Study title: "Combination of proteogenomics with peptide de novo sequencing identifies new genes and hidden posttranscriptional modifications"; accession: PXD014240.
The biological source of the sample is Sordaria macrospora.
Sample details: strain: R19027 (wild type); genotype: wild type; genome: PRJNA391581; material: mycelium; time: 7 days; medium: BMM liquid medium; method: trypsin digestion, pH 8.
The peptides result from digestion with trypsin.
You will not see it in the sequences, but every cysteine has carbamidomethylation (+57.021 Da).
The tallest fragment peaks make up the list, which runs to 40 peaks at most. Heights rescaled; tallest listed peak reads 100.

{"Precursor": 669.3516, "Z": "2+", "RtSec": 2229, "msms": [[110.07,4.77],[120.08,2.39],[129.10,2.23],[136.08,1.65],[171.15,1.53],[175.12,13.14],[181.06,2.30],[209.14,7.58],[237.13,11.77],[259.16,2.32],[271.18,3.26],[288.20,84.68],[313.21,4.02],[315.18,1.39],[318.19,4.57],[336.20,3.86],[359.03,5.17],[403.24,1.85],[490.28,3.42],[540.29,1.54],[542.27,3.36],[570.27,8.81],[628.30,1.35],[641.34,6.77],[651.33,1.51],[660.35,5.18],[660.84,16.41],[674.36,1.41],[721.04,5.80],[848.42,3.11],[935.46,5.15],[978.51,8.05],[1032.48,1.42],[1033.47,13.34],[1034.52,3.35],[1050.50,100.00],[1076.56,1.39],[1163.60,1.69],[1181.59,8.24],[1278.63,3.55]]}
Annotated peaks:
* 175.12 = y(1)
* 288.20 = y(2)
* 848.42 = y(7)
* 1034.52 = y(9)
* 1181.59 = y(10)
* 403.24 = b(3)
* 490.28 = b(4)
* 674.36 = b(6)
* 935.46 = b(8)
* 1050.50 = b(9)
* 1163.60 = b(10)
* 271.18 = y(2)-NH3
* 1032.48 = b(9)-H2O
* 1033.47 = b(9)-NH3
* 660.35 = precursor-H2O 2+
* 660.84 = precursor-NH3 2+
* 120.08 = F immonium
Shortlist:
  RFVSPSFNDIR (prob. 99%)
Mods: none | Formula: C60H92N18O17 | Theoretical neutral mass: 1336.6888 Da | Error: -0.1 ppm | Explained intensity: 74% | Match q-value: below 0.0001 | Protein's organism: Sordaria macrospora | Measured neutral mass: 1336.689 Da | Order not shown by the fragments: P5-S6, F7-N8